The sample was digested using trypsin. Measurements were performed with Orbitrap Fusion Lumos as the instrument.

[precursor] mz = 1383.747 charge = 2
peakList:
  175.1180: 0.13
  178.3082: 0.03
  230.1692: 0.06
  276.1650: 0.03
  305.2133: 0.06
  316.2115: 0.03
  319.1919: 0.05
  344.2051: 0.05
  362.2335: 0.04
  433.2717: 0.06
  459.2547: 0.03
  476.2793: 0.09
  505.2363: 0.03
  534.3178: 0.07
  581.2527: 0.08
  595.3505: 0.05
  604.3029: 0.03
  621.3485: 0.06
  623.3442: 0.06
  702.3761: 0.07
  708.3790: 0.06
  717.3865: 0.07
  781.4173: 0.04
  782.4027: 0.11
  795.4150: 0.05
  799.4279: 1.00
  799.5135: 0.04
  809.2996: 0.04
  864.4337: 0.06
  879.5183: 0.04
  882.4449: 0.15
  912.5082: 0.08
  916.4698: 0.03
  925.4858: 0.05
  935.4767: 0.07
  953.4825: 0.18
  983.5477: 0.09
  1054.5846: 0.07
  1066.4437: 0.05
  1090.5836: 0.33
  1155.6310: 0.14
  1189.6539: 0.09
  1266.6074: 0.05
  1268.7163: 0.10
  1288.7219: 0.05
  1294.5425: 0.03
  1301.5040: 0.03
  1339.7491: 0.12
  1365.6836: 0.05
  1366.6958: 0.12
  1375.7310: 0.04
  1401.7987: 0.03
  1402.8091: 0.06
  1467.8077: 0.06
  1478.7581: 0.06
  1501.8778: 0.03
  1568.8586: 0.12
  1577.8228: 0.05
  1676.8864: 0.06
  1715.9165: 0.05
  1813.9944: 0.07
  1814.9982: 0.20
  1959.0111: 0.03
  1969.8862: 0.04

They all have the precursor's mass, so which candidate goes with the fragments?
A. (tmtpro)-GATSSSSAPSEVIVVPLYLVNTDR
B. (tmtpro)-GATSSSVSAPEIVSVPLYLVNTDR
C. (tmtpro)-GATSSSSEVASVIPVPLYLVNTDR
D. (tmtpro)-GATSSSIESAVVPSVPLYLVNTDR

A, namely (tmtpro)-GATSSSSAPSEVIVVPLYLVNTDR. Count of matched b and y ions: 22 for A, 15 for B, 15 for C and 14 for D.

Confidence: secure
Assigned peaks: [(175.12, "y1"), (305.21, "whole tag"), (362.23, "b1"), (433.27, "b2"), (505.24, "y4"), (534.32, "b3"), (604.30, "y5"), (621.35, "b4"), (708.38, "b5"), (717.39, "y6"), (795.42, "b6"), (864.43, "b7-H2O"), (882.44, "b7"), (925.49, "a8"), (935.48, "b8-H2O"), (953.48, "b8"), (1090.58, "y9"), (1189.65, "y10"), (1266.61, "b11"), (1288.72, "y11"), (1365.68, "b12"), (1401.80, "y12"), (1478.76, "b13"), (1577.82, "b14"), (1676.89, "b15"), (1813.99, "y16")]